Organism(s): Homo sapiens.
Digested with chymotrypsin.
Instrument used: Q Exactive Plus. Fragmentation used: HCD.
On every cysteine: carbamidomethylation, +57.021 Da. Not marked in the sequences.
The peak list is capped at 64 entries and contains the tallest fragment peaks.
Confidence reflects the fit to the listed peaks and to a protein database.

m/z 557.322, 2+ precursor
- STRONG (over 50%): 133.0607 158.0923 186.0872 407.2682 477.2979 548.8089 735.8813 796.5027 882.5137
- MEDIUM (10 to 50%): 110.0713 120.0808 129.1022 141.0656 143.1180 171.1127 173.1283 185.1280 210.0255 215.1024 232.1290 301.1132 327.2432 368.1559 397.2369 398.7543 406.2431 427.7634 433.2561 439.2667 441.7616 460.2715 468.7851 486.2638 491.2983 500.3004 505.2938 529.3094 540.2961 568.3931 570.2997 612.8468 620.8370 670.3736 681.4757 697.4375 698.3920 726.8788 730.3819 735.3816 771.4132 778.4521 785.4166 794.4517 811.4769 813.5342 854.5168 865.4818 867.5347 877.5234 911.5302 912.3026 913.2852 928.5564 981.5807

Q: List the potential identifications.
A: NADLRKLAVN
ID confidence: secure, 99%
Other contenders: none

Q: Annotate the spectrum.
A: [(133.0607, "y1"), (143.1180, "internal AV-CO"), (158.0923, "a2"), (171.1127, "internal AV"), (185.1280, "internal LA"), (186.0872, "b2"), (215.1024, "y2-NH3"), (232.1290, "y2"), (301.1132, "b3"), (397.2369, "b7-H2O^2+"), (398.7543, "y7-NH3^2+"), (406.2431, "b7^2+"), (407.2682, "y7^2+"), (441.7616, "b8^2+"), (491.2983, "b9^2+"), (500.3004, "y9^2+"), (548.8089, "p-NH3^2+"), (570.2997, "b5"), (698.3920, "b6"), (794.4517, "b7-NH3"), (796.5027, "y7-NH3"), (811.4769, "b7"), (813.5342, "y7"), (854.5168, "a8"), (865.4818, "b8-NH3"), (882.5137, "b8"), (911.5302, "y8-NH3"), (928.5564, "y8"), (981.5807, "b9")]